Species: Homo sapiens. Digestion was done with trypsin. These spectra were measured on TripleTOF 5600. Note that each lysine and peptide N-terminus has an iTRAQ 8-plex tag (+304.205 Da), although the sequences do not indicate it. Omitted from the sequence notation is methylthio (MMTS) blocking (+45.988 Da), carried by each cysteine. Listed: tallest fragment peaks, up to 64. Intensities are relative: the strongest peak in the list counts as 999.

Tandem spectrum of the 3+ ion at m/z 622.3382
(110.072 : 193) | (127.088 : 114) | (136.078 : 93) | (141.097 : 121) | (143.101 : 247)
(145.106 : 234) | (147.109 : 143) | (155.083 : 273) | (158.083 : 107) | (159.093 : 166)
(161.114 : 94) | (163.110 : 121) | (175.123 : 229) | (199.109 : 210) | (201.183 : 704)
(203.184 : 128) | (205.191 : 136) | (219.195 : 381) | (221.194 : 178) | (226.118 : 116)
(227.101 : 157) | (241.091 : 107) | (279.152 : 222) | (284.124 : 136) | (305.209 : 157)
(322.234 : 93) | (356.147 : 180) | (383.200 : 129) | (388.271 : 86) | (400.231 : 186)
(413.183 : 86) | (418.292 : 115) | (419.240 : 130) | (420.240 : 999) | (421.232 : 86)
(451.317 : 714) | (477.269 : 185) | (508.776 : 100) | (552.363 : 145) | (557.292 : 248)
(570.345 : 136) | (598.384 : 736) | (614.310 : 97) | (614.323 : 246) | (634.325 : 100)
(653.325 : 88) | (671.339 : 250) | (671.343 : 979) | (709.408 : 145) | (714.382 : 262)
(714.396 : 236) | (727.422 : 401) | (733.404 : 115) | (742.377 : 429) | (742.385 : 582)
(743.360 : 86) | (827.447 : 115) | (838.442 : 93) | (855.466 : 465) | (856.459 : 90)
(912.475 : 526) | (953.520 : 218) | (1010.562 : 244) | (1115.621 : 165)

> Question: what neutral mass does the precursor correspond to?
Neutral mass = 3 × (m/z − 1.00728) = 1863.993 Da.

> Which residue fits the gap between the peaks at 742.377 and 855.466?
The gap comes to 113.089. The residue that fits is leucine or isoleucine (L/I), residue mass 113.084.

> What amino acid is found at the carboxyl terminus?
Lysine, K.

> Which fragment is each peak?
y1	451.317
y2	598.384
y3	727.422
y4	856.459
y5	953.520
y5++	477.269
y6	1010.562
b1	420.240
b2	557.292
b2++	279.152
b3	614.323
b4	671.343
b5	742.377
b6	855.466
b7	912.475
b10++	634.325
y3-H2O	709.408
y11-H2O++	714.382
b4-H2O	653.325
internal GP-CO	127.088
internal GP	155.083
internal PE-CO	199.109
internal PE	227.101
internal GPE	284.124
internal PEE	356.147
H immonium	110.072
intact tag	305.209

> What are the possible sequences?
DHGGALGPEEFK
Probability correct: 99%

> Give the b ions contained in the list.
b1, b2, b3, b4, b5, b6, b7 and b10.

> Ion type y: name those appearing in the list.
y1, y2, y3, y4, y5 and y6.

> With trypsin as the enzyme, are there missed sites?
Missed cleavages: none.

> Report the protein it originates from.
Alpha-actinin-4 (ACTN4, O43707), residues 780 to 791.